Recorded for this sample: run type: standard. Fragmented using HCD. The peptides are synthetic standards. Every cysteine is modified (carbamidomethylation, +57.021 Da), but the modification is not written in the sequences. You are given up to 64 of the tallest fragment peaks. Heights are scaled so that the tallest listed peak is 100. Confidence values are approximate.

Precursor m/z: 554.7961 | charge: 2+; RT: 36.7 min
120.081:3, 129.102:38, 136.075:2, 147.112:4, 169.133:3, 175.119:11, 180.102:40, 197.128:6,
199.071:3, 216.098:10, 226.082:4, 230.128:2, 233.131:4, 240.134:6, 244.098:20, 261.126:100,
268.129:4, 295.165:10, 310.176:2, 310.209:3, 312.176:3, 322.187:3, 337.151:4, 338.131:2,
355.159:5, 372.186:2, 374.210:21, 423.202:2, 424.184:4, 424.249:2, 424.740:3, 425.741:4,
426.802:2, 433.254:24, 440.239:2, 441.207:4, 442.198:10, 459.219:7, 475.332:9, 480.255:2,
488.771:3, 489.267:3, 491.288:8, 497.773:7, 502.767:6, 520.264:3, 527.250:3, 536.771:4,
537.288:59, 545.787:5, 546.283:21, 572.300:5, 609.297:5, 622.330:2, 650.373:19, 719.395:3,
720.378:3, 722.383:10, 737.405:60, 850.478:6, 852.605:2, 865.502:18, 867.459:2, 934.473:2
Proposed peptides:
* NEKSLPQHR | very high, 99%
Modified residues: none; Molecular formula: C46H77N17O15; Monoisotopic mass: 1107.5785 Da; Matched intensity: 46%; Observed mass: 1107.578 Da
Matched peaks: 175.12: y1, 216.10: a2, 226.08: b2-H2O, 312.18: y2, 355.16: b3-NH3, 372.19: b3, 424.25: y7-H2O++, 424.74: y7-NH3++, 433.25: y7++, 440.24: y3, 441.21: b4-H2O, 442.20: b4-NH3, 459.22: b4, 488.77: y8-H2O++, 489.27: y8-NH3++, 497.77: y8++, 520.26: y4-NH3, 537.29: y4, 545.79: p-H2O++, 546.28: p-NH3++, 572.30: b5, 650.37: y5, 719.40: y6-H2O, 720.38: y6-NH3, 737.41: y6, 865.50: y7, 934.47: b8